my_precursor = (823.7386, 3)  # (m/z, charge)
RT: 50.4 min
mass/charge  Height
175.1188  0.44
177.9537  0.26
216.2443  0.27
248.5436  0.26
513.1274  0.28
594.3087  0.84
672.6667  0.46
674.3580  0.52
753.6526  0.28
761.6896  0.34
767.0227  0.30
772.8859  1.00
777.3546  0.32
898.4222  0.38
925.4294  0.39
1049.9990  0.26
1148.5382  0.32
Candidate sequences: {"VAPADREADELDRDLEPSFPAR": "60%"}
Measured neutral mass: 2468.194 Da
Peak annotations: y1 at 175.1188, y6 at 674.3580, y10(2+) at 594.3087, y13(2+) at 772.8859, b9 at 925.4294, b14(2+) at 777.3546, b16(2+) at 898.4222

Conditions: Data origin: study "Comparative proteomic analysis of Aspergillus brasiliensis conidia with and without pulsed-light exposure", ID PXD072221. The specimen is from Aspergillus brasiliensis CBS 101740. The sample: strain: CBS 101740; material: conidia; treatment: pulsed light; dose: 1.24 J/cm2. Digestion was done with trypsin. Measurements were performed with Q Exactive HF as the instrument.